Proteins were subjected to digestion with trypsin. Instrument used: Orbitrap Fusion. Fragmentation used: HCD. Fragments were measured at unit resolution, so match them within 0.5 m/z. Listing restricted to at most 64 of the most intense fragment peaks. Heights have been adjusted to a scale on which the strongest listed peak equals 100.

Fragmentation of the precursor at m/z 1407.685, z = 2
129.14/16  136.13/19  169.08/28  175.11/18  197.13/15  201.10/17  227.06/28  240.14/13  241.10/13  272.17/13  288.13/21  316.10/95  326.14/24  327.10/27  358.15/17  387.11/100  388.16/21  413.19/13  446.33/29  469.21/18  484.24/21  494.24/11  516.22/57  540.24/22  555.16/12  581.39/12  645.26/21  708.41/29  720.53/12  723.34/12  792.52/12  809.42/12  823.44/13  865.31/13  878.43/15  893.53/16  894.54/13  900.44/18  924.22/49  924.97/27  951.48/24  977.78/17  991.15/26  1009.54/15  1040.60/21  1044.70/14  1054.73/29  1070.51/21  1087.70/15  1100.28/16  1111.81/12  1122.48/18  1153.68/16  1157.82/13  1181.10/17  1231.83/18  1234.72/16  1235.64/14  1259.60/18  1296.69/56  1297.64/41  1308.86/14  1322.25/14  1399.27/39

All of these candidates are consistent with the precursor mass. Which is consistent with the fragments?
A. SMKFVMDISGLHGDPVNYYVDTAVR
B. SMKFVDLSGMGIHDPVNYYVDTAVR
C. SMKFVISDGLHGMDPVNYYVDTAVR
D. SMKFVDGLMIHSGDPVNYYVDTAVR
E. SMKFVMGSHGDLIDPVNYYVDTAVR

D. Matched b and y ions by option: 9 for A, 12 for B, 11 for C, 14 for D and 9 for E.

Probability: 99%
Assignments:
immonium Y: 136.13
y1: 175.11
b2-H2O: 201.10
y4: 446.33
b4: 494.24
b6: 708.41
y7: 823.44
b8: 878.43
b9: 1009.54
y20^2+: 1111.81
b10: 1122.48
y22^2+: 1234.72
b11: 1259.60
y11: 1296.69
y11 isotope: 1297.64